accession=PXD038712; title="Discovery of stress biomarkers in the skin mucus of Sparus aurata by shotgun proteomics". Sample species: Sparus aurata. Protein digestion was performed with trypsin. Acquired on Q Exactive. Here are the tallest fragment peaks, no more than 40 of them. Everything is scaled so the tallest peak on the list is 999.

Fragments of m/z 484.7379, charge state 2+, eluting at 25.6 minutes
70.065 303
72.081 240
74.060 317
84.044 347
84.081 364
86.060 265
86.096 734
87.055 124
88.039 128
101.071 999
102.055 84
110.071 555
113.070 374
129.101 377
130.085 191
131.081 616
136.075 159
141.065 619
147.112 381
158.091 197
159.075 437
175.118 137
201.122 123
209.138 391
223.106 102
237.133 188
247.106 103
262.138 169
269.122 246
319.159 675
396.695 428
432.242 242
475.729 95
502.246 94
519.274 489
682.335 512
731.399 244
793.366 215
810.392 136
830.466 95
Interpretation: GTQYSIGDK, 0.99
Molecular formula: C41H65N11O16
Calculated monoisotopic mass: 967.4611 Da
Intensity explained: 73%
Backbone bonds with an ion: 7 of 8
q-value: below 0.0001
From protein: VWFD domain-containing protein (A0A671UB16)
Position in protein: 1112-1120
Observed mass: 967.461 Da
Order not fixed by the main ion series: G1-T2
Peak assignments:
74.060: imm. T
84.044: imm. Q-NH3
84.081: imm. K-NH3
86.096: imm. L/I
88.039: imm. D
101.071: imm. Q
129.101: y1-H2O
130.085: y1-NH3
131.081: a2
136.075: imm. Y
141.065: b2-H2O
147.112: y1
159.075: b2
201.122: int(SI)
262.138: y2
269.122: b3-H2O
319.159: y3
396.695: y7-H2O(2+)
432.242: y4
475.729: p-H2O(2+)
502.246: y5-NH3
519.274: y5
682.335: y6
793.366: y7-NH3
810.392: y7